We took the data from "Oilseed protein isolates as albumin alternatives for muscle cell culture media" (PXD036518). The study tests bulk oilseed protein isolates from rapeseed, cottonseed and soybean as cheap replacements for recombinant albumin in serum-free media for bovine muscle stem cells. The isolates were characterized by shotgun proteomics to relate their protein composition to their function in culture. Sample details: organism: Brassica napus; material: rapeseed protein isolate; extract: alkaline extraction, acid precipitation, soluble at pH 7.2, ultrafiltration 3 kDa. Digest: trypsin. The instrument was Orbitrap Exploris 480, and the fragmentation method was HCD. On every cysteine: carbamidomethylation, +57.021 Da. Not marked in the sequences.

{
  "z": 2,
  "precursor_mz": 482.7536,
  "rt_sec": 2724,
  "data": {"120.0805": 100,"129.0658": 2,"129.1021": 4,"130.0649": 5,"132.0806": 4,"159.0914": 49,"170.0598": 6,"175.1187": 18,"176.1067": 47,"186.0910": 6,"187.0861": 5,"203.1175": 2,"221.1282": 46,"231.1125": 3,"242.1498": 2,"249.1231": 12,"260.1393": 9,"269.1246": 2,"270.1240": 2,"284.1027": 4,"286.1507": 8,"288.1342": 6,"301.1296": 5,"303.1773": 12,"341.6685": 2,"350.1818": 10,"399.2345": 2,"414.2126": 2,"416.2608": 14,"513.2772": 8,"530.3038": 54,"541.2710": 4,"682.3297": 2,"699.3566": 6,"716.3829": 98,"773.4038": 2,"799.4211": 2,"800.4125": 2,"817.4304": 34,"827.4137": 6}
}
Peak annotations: y1 175.12 | y2 303.18 | y3 416.26 | y4 530.30 | y5 716.38 | y6 817.43 | b2 249.12 | y2-NH3 286.15 | y3-NH3 399.23 | y4-NH3 513.28 | y5-NH3 699.36 | y5-NH3 2+ 350.18 | y6-H2O 799.42 | b2-H2O 231.11 | a2 221.13 | IQ internal 242.15 | TW-CO internal 260.14 | TW-H2O internal 270.12 | TW internal 288.13 | WN internal 301.13 | WNI internal 414.21 | Imm-F 120.08 | Imm-W 159.09
Peptide matches:
  FTWNIQR (confident, 99%)
Chemical formula: C45H65N13O11
Calculated monoisotopic mass: 963.4926 Da
Mass error: -0.0 ppm
Matched intensity: 83%
Bonds covered: 6 of 6
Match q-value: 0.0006